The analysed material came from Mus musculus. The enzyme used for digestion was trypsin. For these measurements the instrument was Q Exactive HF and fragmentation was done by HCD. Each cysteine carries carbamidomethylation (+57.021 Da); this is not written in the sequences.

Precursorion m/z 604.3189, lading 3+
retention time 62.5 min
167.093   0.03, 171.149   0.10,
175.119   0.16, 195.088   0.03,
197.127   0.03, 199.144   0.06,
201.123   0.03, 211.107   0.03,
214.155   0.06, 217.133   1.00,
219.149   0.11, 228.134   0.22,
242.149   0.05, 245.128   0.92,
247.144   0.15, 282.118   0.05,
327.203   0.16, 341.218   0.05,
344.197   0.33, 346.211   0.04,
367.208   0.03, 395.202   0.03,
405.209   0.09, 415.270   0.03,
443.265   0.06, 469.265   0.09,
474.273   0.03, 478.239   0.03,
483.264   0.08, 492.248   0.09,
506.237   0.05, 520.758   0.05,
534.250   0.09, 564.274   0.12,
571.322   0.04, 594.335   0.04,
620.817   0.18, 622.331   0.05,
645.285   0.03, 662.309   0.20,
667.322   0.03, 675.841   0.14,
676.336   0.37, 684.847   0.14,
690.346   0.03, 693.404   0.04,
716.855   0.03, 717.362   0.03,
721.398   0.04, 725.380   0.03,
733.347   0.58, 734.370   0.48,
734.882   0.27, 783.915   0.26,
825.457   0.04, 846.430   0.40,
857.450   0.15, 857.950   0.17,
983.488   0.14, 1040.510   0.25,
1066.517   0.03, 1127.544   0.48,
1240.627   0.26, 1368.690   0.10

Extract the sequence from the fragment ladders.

In neutral form, the 3+ precursor at m/z 604.3189 has a mass of 1809.935 Da.

y series, read from the C-terminus, beginning at water plus a proton (19.018):
y1 175.119: +156.101 = R
y3 405.209: +230.090 = a gap (could be E + T, or M + V, in either order)
y4 534.250: +129.041 = E
y5 662.309: +128.059 = Q
y6 733.347: +71.038 = A
y7 846.430: +113.083 = L/I
y8 983.488: +137.058 = H
y9 1040.510: +57.022 = G
y10 1127.544: +87.034 = S
y11 1240.627: +113.083 = L/I
y12 1368.690: +128.063 = Q
Intact peptide (MH+) less the final y ion: 442.25 = a stretch that the mass alone does not identify

b series read N-terminus first; origin at a proton (1.007):
b2 245.128: +244.121 = a gap (could be F + P, or L/I + M, in either order)
b3 344.197: +99.069 = V
b4 443.265: +99.068 = V
b5 571.322: +128.057 = Q

These singly charged ions give only part of the sequence: (244.121 Da)VVQLSGHLAQE(230.090 Da)R. Any L could be I.

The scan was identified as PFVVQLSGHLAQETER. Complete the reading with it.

PF weighs 244.121, for the gap of 244.121.
TE weighs 230.090, for the gap of 230.090.
The peptide's calculated mass is 1809.937 Da.

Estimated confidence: very high, 99%
Peak assignments:
167.093 int GH-CO
171.149 int VV-CO
175.119 y1
195.088 int GH
199.144 int VV
201.123 int LS
214.155 int QL-CO
217.133 a2
219.149 int FV-CO
228.134 int VQ
242.149 int QL
245.128 b2
247.144 int FV
282.118 int SGH
327.203 int VVQ
341.218 int VQL
344.197 b3
346.211 int FVV
395.202 int LSGH
405.209 y3
415.270 a4
443.265 b4
474.273 int FVVQ
483.264 b9 2+
492.248 y8 2+
520.758 y9 2+
534.250 y4
564.274 y10 2+
571.322 b5
620.817 y11 2+
645.285 y5-NH3
662.309 y5
675.841 y12-H2O 2+
676.336 y12-NH3 2+
684.847 y12 2+
725.380 y13-H2O 2+
733.347 y6
783.915 y14 2+
846.430 y7
857.450 y15 2+
857.950 y15 2+ 13C
983.488 y8
1040.510 y9
1127.544 y10
1240.627 y11
1368.690 y12